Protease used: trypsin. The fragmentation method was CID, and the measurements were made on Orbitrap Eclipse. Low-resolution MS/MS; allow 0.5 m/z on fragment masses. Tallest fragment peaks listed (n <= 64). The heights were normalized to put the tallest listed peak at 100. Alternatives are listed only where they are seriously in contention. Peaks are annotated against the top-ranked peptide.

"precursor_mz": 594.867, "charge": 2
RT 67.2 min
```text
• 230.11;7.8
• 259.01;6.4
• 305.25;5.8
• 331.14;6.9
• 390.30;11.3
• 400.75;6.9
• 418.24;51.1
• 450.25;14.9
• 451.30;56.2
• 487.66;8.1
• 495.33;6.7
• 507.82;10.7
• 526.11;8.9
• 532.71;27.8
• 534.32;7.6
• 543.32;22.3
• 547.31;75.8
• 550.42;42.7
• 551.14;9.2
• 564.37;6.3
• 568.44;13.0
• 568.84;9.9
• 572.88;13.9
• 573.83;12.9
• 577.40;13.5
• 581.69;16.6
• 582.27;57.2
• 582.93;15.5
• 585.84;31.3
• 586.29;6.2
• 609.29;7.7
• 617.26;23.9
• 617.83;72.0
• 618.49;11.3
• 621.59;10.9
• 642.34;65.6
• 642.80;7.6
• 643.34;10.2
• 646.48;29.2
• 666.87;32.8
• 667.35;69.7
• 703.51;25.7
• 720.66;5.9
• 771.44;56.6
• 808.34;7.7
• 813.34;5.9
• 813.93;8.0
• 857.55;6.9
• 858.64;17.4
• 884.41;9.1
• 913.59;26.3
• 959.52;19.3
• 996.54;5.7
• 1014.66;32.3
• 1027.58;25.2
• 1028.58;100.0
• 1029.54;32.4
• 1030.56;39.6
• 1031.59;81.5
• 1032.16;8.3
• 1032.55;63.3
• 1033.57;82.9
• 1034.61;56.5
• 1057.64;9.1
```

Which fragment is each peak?
543.32 → y5
642.34 → y6
771.44 → y7
418.24 → b1
547.31 → b2
646.48 → b3
703.51 → b4
913.59 → b6
1014.66 → b7
259.01 → y2-NH3
996.54 → b7-H2O
390.30 → a1
585.84 → p-H2O(2+)

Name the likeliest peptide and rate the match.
{"(tmtpro)-IEVGPLTR": "99%"}

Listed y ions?
y5, y6 and y7.

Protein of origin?
Putative ATPase (KY5_1602, A0A291Q4D4), residues 321 to 328.